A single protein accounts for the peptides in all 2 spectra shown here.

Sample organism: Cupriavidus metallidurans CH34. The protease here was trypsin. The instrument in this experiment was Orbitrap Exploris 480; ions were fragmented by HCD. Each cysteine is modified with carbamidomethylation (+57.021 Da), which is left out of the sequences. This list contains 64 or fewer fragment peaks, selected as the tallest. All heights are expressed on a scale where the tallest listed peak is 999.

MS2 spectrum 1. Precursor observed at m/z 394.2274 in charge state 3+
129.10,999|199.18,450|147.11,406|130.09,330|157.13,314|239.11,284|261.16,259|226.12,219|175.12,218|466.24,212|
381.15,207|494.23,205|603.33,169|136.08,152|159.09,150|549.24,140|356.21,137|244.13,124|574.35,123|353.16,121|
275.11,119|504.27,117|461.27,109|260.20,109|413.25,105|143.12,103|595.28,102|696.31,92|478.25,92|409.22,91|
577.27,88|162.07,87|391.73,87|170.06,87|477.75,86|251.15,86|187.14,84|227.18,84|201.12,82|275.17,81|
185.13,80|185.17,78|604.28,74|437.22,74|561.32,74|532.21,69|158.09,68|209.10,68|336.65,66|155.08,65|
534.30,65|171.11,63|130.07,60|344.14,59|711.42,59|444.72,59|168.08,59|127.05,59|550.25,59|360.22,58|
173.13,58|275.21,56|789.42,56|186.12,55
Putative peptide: ILGDAHITVNK - near certain
What each peak is:
129.10,999 [y1-H2O]|199.18,450 [a2]|147.11,406 [y1]|130.09,330 [y1-NH3]|157.13,314 [none]|239.11,284 [none]|261.16,259 [y2]|226.12,219 [none]|175.12,218 [none]|466.24,212 [none]|
381.15,207 [int GDAH]|494.23,205 [none]|603.33,169 [none]|136.08,152 [none]|159.09,150 [none]|549.24,140 [none]|356.21,137 [y6++]|244.13,124 [y2-NH3]|574.35,123 [y5]|353.16,121 [none]|
275.11,119 [none]|504.27,117 [none]|461.27,109 [y4]|260.20,109 [none]|413.25,105 [none]|143.12,103 [none]|595.28,102 [none]|696.31,92 [none]|478.25,92 [y9++ M+1]|409.22,91 [none]|
577.27,88 [none]|162.07,87 [none]|391.73,87 [y7++]|170.06,87 [none]|477.75,86 [y9++]|251.15,86 [none]|187.14,84 [none]|227.18,84 [b2]|201.12,82 [none]|275.17,81 [none]|
185.13,80 [none]|185.17,78 [none]|604.28,74 [none]|437.22,74 [none]|561.32,74 [none]|532.21,69 [none]|158.09,68 [none]|209.10,68 [none]|336.65,66 [none]|155.08,65 [none]|
534.30,65 [y10++]|171.11,63 [none]|130.07,60 [none]|344.14,59 [none]|711.42,59 [y6]|444.72,59 [none]|168.08,59 [none]|127.05,59 [none]|550.25,59 [none]|360.22,58 [y3]|
173.13,58 [none]|275.21,56 [none]|789.42,56 [none]|186.12,55 [none]

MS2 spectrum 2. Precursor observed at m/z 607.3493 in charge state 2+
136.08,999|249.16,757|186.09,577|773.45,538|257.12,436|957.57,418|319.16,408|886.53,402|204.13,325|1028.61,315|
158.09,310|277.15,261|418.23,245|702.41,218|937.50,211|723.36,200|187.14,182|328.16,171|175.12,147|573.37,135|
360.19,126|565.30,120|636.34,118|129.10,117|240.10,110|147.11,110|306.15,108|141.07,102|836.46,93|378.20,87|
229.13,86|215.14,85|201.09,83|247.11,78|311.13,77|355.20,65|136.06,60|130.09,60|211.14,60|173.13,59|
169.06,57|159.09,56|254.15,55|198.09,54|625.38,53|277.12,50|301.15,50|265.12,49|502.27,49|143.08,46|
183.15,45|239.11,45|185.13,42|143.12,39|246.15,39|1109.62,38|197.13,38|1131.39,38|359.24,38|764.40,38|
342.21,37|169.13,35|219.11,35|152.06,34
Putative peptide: NAAALAETLIAR - near certain
What each peak is:
136.08,999 [none]|249.16,757 [none]|186.09,577 [b2]|773.45,538 [y7]|257.12,436 [b3]|957.57,418 [y9]|319.16,408 [none]|886.53,402 [y8]|204.13,325 [none]|1028.61,315 [y10]|
158.09,310 [a2]|277.15,261 [none]|418.23,245 [none]|702.41,218 [y6]|937.50,211 [none]|723.36,200 [none]|187.14,182 [int TL-CO]|328.16,171 [b4]|175.12,147 [y1]|573.37,135 [y5]|
360.19,126 [none]|565.30,120 [none]|636.34,118 [none]|129.10,117 [none]|240.10,110 [b3-NH3]|147.11,110 [none]|306.15,108 [none]|141.07,102 [none]|836.46,93 [none]|378.20,87 [none]|
229.13,86 [a3]|215.14,85 [int TL]|201.09,83 [int AE]|247.11,78 [none]|311.13,77 [b4-NH3]|355.20,65 [none]|136.06,60 [none]|130.09,60 [none]|211.14,60 [none]|173.13,59 [none]|
169.06,57 [b2-NH3]|159.09,56 [none]|254.15,55 [none]|198.09,54 [none]|625.38,53 [none]|277.12,50 [none]|301.15,50 [none]|265.12,49 [none]|502.27,49 [none]|143.08,46 [int AA]|
183.15,45 [none]|239.11,45 [b3-H2O]|185.13,42 [int AL]|143.12,39 [none]|246.15,39 [y2]|1109.62,38 [none]|197.13,38 [int TL-H2O]|1131.39,38 [none]|359.24,38 [y3]|764.40,38 [none]|
342.21,37 [y3-NH3]|169.13,35 [none]|219.11,35 [none]|152.06,34 [none]

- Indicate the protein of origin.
  Serine hydroxymethyltransferase (glyA, Q1LJX3).

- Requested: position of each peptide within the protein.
  NAAALAETLIAR (385-396), ILGDAHITVNK (427-437).

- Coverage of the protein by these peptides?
  The coverage comes to 23 of 508 residues, or 5%.